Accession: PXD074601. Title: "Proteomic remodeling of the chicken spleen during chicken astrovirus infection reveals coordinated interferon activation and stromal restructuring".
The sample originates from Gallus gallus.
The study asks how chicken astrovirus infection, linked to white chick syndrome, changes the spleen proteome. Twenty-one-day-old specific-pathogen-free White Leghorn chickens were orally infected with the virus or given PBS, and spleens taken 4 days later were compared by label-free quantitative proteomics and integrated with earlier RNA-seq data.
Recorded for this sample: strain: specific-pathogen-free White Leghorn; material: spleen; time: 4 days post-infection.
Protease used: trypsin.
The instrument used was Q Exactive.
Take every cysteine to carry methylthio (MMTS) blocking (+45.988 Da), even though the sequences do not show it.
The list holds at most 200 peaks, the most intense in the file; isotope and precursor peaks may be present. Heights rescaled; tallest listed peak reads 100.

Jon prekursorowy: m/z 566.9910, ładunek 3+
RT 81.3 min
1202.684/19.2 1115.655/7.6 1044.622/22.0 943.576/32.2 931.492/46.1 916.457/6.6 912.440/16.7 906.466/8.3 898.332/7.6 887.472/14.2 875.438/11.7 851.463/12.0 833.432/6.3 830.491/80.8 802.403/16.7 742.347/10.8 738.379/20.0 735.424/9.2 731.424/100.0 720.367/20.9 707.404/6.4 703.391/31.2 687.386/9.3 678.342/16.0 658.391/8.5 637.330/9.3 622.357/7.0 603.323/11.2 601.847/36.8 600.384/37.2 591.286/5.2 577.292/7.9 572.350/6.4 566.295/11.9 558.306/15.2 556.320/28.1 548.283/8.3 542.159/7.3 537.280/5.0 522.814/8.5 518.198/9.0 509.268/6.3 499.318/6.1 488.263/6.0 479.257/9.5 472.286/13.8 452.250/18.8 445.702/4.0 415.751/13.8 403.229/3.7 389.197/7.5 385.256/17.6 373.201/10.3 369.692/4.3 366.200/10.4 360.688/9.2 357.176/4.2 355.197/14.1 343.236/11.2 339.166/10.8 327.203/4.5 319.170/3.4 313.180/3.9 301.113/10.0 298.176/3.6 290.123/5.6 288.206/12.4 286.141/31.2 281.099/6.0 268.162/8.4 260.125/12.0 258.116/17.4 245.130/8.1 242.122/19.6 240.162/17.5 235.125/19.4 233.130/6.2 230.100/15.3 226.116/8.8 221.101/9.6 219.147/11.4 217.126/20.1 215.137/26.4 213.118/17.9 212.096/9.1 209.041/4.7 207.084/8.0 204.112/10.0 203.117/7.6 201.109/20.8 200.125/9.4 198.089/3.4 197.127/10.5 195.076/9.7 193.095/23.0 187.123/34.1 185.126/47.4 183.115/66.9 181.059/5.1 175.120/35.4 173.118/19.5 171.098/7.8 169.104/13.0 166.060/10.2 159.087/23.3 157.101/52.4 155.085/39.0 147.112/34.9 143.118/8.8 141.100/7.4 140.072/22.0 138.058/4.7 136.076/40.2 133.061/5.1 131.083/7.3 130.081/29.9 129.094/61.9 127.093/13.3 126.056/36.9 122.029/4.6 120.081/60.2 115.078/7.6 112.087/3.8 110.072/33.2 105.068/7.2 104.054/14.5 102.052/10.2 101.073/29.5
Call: QTGPISATLVMTRPVK, probability 0.99
Modifications: none
Error: +0.8 ppm
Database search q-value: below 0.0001
Identified fragments:
mz,ion
731.424,y6
830.491,y7
600.384,y5
601.847,y11^2+
147.112,y1
943.576,y8
101.073,a1
1044.622,y9
738.379,b8-H2O
1202.684,y11
104.054,imm M
355.197,internal GPIS
415.751,y7^2+
472.286,y8^2+
851.463,b9-H2O
260.125,internal SAT
343.236,y3
479.257,b5-H2O
637.330,b7-H2O
735.424,y14^2+
658.391,y12^2+
522.814,y9^2+
1115.655,y10
389.197,internal MTR
488.263,internal VMTR
112.087,imm R-NH3
298.176,internal PIS